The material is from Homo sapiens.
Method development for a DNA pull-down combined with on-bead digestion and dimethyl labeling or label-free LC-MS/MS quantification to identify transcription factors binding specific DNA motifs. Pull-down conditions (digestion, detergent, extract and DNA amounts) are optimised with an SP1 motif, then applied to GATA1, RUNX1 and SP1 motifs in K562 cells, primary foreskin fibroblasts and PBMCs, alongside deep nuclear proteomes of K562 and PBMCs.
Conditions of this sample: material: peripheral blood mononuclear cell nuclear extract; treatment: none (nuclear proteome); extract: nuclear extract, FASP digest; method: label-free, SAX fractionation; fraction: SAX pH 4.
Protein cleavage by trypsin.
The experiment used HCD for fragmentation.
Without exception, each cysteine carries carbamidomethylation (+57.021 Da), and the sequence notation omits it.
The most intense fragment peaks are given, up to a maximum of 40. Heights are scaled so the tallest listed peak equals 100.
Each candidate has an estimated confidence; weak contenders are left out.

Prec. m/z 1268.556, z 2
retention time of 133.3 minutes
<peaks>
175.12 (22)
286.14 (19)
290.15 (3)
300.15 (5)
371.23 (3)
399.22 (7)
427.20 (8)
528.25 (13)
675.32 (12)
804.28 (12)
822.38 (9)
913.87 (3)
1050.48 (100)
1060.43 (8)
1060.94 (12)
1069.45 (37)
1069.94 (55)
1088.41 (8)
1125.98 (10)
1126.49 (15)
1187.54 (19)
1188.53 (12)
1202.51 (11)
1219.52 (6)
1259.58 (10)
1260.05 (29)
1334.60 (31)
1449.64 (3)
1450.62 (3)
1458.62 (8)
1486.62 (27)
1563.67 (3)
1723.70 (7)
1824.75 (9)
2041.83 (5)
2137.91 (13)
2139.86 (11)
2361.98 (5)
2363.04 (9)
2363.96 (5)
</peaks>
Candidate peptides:
1) VGELPSETCNDFHPMFFTHDR, near certain, 99%
Elemental formula: C111H158N30O35S2
Calculated mass: 2535.0947 Da
Taxon: Homo sapiens
Observed mass: 2535.097 Da
Assigned peaks:
<peaks>
175.12 (22) y1+
286.14 (19) b3+
290.15 (3) y2+
300.15 (5) internal-GEL
371.23 (3) a4+
399.22 (7) b4+
427.20 (8) y3+
528.25 (13) y4+
675.32 (12) y5+
804.28 (12) unassigned
822.38 (9) y6+
913.87 (3) unassigned
1050.48 (100) y8+
1060.43 (8) y17-H2O++
1060.94 (12) y17-NH3++
1069.45 (37) y17++
1069.94 (55) y17++ 13C
1088.41 (8) unassigned
1125.98 (10) y18++
1126.49 (15) unassigned
1187.54 (19) y9+
1188.53 (12) unassigned
1202.51 (11) b11+
1219.52 (6) unassigned
1259.58 (10) unassigned
1260.05 (29) prec-NH3++
1334.60 (31) y10+
1449.64 (3) y11+
1450.62 (3) unassigned
1458.62 (8) a13+
1486.62 (27) b13+
1563.67 (3) y12+
1723.70 (7) y13+
1824.75 (9) y14+
2041.83 (5) unassigned
2137.91 (13) unassigned
2139.86 (11) unassigned
2361.98 (5) b20+
2363.04 (9) unassigned
2363.96 (5) unassigned
</peaks>